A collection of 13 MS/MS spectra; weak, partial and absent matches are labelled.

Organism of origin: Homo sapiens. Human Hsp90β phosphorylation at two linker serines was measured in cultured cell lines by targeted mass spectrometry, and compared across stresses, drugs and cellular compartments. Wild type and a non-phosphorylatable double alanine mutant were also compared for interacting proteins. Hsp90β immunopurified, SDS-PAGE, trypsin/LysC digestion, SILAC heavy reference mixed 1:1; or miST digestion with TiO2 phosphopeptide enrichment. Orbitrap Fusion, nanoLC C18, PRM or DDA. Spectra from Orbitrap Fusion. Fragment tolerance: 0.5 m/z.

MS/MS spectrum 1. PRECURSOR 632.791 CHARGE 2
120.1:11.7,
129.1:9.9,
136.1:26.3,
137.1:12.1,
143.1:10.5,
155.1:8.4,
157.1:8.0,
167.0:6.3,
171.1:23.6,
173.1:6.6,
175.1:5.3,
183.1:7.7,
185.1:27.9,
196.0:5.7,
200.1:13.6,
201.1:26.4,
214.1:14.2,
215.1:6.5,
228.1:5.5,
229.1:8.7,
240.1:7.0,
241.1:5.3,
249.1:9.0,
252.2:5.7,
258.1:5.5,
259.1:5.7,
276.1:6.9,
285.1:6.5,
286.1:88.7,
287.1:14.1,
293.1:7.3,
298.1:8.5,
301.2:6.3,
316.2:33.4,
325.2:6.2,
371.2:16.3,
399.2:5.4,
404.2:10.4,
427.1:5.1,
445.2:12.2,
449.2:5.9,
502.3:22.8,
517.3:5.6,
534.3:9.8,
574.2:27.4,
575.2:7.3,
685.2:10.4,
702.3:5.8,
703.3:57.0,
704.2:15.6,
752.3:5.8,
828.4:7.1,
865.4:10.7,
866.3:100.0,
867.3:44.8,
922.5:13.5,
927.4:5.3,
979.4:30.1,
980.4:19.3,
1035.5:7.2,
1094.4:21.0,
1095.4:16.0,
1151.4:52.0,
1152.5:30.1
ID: LGDLYEEEMR(+10.01), almost certain, 99%
Explained peaks:
y1: 185.1
y2: 316.2
y3: 445.2
y4: 574.2
y5: 703.3
y6: 866.3
y7: 979.4
y8: 1094.4
y9: 1151.4
b2: 171.1
b3: 286.1
b4: 399.2
y1-H2O: 167.0
y2-H2O: 298.1
y3-H2O: 427.1
y5-H2O: 685.2
a2: 143.1
a3: 258.1
a4: 371.2
a5: 534.3
immonium Y: 136.1
y4 M+1: 575.2
y5 M+1: 704.2
y6 M+1: 867.3
y7 M+1: 980.4
y8 M+1: 1095.4
y9 M+1: 1152.5

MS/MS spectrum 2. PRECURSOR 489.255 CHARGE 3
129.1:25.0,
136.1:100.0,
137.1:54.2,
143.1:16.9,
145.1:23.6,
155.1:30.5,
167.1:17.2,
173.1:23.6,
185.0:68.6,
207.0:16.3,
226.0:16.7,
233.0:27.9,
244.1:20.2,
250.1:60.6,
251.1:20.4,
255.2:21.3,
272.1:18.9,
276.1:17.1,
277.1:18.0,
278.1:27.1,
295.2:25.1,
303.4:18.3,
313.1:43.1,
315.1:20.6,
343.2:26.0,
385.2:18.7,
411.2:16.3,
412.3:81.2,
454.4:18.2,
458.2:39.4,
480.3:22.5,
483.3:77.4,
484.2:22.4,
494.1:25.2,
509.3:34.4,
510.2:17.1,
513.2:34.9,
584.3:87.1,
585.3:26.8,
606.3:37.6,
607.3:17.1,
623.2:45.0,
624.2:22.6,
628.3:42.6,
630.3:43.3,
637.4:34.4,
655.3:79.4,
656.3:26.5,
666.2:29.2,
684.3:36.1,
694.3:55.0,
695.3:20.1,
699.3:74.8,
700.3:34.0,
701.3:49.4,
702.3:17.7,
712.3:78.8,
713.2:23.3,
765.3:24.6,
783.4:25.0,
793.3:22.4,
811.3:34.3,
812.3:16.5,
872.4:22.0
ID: ETDR(+10.01)EAVATAVQR(+10.01), almost certain, 99%
Explained peaks:
y1: 185.0
y2: 313.1
y3: 412.3
y4: 483.3
y5: 584.3
y6: 655.3
b6: 712.3
b7: 811.3
y1-H2O: 167.1
y2-H2O: 295.2
b4-H2O: 494.1
b5-H2O: 623.2
b7-H2O: 793.3
y4 M+1: 484.2
y5 M+1: 585.3
y6 M+1: 656.3
b6 M+1: 713.2
b7 M+1: 812.3

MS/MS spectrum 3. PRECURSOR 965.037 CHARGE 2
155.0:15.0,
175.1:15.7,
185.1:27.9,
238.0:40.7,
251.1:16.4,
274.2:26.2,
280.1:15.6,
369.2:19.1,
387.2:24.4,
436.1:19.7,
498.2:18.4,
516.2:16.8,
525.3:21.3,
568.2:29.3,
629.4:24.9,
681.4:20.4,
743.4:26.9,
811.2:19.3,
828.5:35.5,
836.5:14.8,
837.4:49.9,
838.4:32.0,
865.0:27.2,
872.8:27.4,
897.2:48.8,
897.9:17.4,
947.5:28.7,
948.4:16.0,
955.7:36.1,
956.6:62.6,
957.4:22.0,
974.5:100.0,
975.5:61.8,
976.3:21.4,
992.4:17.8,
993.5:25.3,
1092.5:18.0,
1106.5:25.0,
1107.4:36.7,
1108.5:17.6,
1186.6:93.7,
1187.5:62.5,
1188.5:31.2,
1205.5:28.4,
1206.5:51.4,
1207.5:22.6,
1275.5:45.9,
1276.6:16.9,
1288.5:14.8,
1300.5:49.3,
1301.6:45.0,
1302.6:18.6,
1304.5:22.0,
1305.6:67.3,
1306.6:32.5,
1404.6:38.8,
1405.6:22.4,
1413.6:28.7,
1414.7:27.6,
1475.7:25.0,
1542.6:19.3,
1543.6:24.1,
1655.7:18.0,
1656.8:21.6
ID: K(+8.01)HLEINPDHPIVETLR(+10.01), almost certain, 99%
Explained peaks:
y1: 185.1
y7: 837.4
y8: 974.5
y10: 1186.6
y11: 1300.5
y12: 1413.6
y13: 1542.6
y14: 1655.7
y14²⁺: 828.5
y15²⁺: 897.2
b2: 274.2
b3: 387.2
b4: 516.2
b5: 629.4
b6: 743.4
b9: 1092.5
y2-H2O: 280.1
b3-H2O: 369.2
b4-H2O: 498.2
prec-H2O²⁺: 955.7
y7 M+1: 838.4
y8 M+1: 975.5
y10 M+1: 1187.5
y11 M+1: 1301.6
y12 M+1: 1414.7
y14 M+1: 1656.8

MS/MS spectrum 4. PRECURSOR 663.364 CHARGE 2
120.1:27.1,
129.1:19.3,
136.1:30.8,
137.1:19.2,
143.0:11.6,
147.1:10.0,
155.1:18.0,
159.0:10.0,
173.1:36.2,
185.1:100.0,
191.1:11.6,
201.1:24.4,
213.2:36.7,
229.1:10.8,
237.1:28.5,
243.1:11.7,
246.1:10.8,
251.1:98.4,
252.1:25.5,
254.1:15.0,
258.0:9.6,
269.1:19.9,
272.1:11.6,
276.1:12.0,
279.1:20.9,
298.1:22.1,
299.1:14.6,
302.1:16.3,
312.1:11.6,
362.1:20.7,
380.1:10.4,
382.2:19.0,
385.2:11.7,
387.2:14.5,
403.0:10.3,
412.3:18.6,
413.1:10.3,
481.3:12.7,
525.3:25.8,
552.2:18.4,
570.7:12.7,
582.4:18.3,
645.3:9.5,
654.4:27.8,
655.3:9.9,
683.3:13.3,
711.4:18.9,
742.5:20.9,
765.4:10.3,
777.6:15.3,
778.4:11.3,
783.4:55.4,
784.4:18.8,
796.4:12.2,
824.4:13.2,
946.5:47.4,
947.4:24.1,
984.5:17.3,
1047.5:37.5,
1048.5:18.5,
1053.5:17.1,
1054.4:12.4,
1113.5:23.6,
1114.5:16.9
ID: LVEC(+57.02)LETVLNK(+8.01), almost certain, 99%
Explained peaks:
y1: 155.1
y2: 269.1
y3: 382.2
y4: 481.3
y5: 582.4
y6: 711.4
y7: 824.4
y8: 984.5
y9: 1113.5
b2: 213.2
y2-H2O: 251.1
a2: 185.1
prec-H2O²⁺: 654.4
y9 M+1: 1114.5

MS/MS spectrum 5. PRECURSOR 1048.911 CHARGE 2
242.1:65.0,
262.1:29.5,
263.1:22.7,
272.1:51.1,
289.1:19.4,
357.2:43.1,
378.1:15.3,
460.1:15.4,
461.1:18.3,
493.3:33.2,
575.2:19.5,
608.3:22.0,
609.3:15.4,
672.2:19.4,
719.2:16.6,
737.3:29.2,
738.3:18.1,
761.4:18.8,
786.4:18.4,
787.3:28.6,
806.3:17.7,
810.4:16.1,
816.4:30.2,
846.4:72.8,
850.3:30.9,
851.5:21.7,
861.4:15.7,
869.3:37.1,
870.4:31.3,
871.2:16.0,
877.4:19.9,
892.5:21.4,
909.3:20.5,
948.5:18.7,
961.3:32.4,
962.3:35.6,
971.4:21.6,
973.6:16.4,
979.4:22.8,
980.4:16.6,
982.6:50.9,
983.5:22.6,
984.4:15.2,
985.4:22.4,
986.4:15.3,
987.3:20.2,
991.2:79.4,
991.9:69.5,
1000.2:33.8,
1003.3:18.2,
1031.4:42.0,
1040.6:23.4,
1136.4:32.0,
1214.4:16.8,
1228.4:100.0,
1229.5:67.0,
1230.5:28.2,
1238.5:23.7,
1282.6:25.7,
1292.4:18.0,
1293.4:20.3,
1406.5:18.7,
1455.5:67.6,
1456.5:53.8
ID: QSFDDNDS(+79.97)EELEDK(+8.01)DSK(+8.01), highly likely, 90% / QS(+79.97)FDDNDSEELEDK(+8.01)DSK(+8.01), less likely, 10%
The fragments leave the site open.
Explained peaks (top candidate):
y2: 242.1
y3: 357.2
y4: 493.3
y5: 608.3
y6: 737.3
y7: 850.3
y8: 979.4
y13²⁺: 810.4
y11-H3PO4: 1292.4
y12-H3PO4: 1406.5
y13-H3PO4²⁺: 761.4
y15-H3PO4²⁺: 892.5
b4-H2O: 460.1
b4-NH3: 461.1
b5-H2O: 575.2
prec-H3PO4²⁺: 1000.2
y6 M+1: 738.3
y8 M+1: 980.4

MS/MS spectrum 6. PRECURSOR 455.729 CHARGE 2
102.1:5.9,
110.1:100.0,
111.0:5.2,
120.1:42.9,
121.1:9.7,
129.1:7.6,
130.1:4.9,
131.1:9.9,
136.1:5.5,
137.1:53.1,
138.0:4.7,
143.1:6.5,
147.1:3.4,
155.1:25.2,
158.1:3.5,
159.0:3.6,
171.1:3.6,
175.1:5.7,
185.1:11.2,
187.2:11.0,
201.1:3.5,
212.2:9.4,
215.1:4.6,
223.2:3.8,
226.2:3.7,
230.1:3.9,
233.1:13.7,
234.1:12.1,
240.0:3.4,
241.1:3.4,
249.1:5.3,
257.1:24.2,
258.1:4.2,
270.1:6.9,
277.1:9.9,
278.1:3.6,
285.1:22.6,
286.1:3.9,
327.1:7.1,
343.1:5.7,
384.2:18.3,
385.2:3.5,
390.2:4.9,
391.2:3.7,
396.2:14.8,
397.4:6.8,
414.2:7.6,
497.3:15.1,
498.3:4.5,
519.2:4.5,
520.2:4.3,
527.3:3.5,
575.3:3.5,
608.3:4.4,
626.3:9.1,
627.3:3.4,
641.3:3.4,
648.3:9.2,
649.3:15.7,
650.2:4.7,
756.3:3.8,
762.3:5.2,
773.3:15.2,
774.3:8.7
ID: HFELGGDK(+8.01), almost certain, 99%
Explained peaks:
y1: 155.1
y2: 270.1
y3: 327.1
y4: 384.2
y5: 497.3
y6: 626.3
y7: 773.3
b2: 285.1
b3: 414.2
b4: 527.3
b6: 641.3
y1-H2O: 137.1
y6-H2O: 608.3
b3-H2O: 396.2
a2: 257.1
immonium F: 120.1
y4 M+1: 385.2
y5 M+1: 498.3
y6 M+1: 627.3
y7 M+1: 774.3

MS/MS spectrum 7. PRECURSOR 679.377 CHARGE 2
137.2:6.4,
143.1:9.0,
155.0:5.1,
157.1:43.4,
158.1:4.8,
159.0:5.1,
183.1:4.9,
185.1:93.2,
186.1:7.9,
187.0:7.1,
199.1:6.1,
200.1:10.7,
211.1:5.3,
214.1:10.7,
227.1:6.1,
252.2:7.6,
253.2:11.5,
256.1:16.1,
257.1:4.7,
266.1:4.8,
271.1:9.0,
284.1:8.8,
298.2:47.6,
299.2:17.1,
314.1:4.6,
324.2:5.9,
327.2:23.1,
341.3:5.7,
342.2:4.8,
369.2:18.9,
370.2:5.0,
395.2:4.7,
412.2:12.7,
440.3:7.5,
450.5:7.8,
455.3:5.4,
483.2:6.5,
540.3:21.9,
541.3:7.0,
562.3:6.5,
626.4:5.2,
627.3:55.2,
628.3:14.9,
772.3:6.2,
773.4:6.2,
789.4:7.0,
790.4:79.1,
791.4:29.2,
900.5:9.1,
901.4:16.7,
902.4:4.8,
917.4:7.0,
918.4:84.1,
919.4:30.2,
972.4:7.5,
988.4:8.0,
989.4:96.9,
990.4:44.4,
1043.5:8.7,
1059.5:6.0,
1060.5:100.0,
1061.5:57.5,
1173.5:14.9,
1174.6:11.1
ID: ALIAAQYSGAQVR(+10.01), almost certain, 99%
Explained peaks:
y2: 284.1
y3: 412.2
y4: 483.2
y5: 540.3
y6: 627.3
y6²⁺: 314.1
y7: 790.4
y8: 918.4
y9: 989.4
y10: 1060.5
b3: 298.2
b4: 369.2
b5: 440.3
y2-H2O: 266.1
y3-NH3: 395.2
y7-H2O: 772.3
y7-NH3: 773.4
y8-H2O: 900.5
y8-NH3: 901.4
y9-NH3: 972.4
y10-NH3: 1043.5
a2: 157.1
a4: 341.3
y1 or b2: 185.1
y11 or b12: 1173.5
b4 M+1: 370.2
y5 M+1: 541.3
y6 M+1: 628.3
y7 M+1: 791.4
y8-NH3 M+1: 902.4
y8 M+1: 919.4
y9 M+1: 990.4
y10 M+1: 1061.5

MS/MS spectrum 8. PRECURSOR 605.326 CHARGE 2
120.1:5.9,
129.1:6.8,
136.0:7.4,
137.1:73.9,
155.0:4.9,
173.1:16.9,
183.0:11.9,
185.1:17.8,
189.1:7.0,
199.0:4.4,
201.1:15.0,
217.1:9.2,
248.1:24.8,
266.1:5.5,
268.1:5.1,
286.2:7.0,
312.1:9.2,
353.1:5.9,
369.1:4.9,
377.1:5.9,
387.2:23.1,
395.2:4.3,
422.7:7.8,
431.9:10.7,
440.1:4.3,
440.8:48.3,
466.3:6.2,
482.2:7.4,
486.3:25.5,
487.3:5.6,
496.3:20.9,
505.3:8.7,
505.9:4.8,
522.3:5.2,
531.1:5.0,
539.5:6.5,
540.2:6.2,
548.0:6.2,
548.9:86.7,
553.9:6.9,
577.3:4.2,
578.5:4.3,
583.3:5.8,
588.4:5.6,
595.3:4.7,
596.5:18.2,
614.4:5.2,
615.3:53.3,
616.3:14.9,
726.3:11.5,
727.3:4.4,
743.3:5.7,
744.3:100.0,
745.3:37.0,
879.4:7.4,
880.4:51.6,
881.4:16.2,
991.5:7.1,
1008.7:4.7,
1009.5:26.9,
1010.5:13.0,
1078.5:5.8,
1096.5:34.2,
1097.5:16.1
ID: ISEK(+8.01)EEVTTR(+10.01), almost certain, 99%
Explained peaks:
y1: 185.1
y2: 286.2
y3: 387.2
y4: 486.3
y5: 615.3
y6: 744.3
y7: 880.4
y7²⁺: 440.8
y8: 1009.5
y8²⁺: 505.3
y9: 1096.5
y9²⁺: 548.9
b2: 201.1
b4: 466.3
b5: 595.3
y2-H2O: 268.1
y3-H2O: 369.1
y6-H2O: 726.3
y7-H2O²⁺: 431.9
y8-H2O: 991.5
y8-H2O²⁺: 496.3
y9-H2O: 1078.5
b2-H2O: 183.0
b3-H2O: 312.1
b5-H2O: 577.3
a2: 173.1
prec-H2O²⁺: 596.5
y4 M+1: 487.3
y5 M+1: 616.3
y6 M+1: 745.3
y7 M+1: 881.4
y8 M+1: 1010.5
y9 M+1: 1097.5

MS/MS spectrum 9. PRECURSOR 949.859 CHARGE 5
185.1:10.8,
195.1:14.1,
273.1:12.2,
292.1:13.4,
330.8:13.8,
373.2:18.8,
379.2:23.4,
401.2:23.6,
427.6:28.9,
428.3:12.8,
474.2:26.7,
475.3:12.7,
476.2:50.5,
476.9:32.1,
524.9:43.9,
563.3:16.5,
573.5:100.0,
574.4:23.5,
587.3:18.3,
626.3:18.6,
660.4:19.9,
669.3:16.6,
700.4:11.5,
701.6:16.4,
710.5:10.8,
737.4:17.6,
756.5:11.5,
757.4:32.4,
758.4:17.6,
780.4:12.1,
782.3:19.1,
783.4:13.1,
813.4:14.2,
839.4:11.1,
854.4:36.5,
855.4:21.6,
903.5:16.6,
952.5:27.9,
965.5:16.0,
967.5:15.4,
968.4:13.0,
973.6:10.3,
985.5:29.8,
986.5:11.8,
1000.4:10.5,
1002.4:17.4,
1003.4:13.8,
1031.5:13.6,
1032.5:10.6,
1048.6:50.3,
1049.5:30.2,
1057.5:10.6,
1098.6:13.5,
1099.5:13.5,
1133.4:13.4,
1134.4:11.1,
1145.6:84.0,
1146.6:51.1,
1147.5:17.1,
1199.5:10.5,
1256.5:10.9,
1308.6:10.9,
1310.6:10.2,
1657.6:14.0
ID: none found

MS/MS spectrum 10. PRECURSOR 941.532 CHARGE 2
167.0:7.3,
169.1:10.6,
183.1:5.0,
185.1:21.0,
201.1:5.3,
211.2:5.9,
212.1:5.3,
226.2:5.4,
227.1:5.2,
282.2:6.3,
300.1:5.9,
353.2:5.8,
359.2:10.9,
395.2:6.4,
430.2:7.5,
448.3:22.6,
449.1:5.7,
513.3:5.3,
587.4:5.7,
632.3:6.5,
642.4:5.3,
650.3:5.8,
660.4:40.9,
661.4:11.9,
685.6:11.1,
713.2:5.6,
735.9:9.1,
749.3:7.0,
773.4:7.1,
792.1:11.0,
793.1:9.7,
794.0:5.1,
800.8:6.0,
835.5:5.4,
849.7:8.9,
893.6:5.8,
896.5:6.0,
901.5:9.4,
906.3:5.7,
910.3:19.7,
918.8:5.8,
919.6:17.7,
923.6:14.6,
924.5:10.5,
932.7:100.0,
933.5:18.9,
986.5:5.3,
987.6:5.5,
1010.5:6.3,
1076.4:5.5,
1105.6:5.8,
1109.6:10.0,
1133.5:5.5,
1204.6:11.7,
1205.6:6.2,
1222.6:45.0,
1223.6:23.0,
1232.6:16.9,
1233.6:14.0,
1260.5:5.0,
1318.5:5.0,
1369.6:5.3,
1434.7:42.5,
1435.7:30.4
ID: APIR(+10.01)PDIVNFVHTNLR(+10.01), almost certain, 99%
Explained peaks:
y1: 185.1
y4: 513.3
y5: 650.3
y6: 749.3
y7: 896.5
y8: 1010.5
y9: 1109.6
y10: 1222.6
y12: 1434.7
b2: 169.1
b3: 282.2
b4: 448.3
b6: 660.4
b7: 773.4
b9: 986.5
b10: 1133.5
b11: 1232.6
b12: 1369.6
b12²⁺: 685.6
b13²⁺: 735.9
b15²⁺: 849.7
y1-H2O: 167.0
y3-NH3: 395.2
y13-H2O²⁺: 792.1
b4-H2O: 430.2
b6-H2O: 642.4
a10: 1105.6
prec-H2O²⁺: 932.7
b4 M+1: 449.1
b6 M+1: 661.4
y10 M+1: 1223.6
b11 M+1: 1233.6
y12 M+1: 1435.7

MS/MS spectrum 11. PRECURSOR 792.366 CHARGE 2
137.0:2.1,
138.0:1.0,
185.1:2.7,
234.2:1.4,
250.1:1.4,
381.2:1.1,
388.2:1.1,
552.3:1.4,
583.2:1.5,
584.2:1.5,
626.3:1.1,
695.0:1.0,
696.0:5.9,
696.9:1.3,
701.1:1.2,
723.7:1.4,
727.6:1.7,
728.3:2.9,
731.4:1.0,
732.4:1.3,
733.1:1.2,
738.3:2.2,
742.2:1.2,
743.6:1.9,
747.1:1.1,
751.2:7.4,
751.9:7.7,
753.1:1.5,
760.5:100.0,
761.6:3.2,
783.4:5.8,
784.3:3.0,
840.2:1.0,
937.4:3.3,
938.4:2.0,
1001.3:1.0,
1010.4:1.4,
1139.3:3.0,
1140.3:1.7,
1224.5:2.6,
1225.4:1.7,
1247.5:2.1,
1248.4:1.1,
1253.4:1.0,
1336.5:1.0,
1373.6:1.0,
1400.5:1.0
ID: no confident match

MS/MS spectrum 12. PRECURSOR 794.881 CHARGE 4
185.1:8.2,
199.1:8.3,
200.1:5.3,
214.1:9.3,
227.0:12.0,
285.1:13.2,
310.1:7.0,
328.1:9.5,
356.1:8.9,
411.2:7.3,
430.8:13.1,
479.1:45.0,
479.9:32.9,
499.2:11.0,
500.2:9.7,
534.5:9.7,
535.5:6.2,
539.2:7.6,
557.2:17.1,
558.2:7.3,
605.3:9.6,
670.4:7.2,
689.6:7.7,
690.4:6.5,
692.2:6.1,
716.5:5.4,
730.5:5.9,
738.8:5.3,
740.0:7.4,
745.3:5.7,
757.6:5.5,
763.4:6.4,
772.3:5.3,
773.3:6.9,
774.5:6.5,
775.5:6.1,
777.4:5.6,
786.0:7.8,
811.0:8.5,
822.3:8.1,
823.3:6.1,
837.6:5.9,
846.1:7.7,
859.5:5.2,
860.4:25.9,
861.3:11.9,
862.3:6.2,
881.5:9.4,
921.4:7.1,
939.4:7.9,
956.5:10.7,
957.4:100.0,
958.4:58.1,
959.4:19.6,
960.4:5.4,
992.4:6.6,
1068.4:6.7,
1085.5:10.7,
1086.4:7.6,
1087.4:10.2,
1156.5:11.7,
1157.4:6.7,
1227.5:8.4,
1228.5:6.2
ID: unidentified

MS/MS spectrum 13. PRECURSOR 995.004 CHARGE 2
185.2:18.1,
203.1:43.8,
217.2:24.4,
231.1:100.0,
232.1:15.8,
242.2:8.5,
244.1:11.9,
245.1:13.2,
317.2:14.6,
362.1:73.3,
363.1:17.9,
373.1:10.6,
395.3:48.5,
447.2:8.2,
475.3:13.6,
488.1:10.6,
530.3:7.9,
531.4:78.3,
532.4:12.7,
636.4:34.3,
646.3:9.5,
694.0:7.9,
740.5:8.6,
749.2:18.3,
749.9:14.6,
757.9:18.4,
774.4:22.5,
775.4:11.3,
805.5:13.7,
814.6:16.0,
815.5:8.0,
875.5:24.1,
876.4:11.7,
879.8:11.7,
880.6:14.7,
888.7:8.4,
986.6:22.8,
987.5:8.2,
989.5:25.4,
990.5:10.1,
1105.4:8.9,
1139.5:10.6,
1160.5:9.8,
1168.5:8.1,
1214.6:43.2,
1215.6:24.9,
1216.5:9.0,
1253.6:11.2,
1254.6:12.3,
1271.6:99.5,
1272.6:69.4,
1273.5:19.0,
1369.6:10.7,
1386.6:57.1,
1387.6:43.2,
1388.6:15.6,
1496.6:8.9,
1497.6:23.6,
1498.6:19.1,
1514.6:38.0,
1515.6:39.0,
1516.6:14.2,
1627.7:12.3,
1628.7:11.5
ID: MVMIQDGPQNTGADK(+8.01)PLR(+10.01), almost certain, 99%
Explained peaks:
y1: 185.2
y3: 395.3
y4: 531.4
y5: 646.3
y7: 774.4
y8: 875.5
y9: 989.5
y11: 1214.6
y12: 1271.6
y12²⁺: 636.4
y13: 1386.6
y13²⁺: 694.0
y14: 1514.6
y14²⁺: 757.9
y15: 1627.7
y15²⁺: 814.6
b2: 231.1
b3: 362.1
b4: 475.3
b11: 1215.6
y13-NH3: 1369.6
b12-H2O: 1254.6
a2: 203.1
a4: 447.2
b3 M+1: 363.1
y4 M+1: 532.4
y8 M+1: 876.4
y9 M+1: 990.5
b11 M+1: 1216.5
y13 M+1: 1387.6
y14 M+1: 1515.6
y15 M+1: 1628.7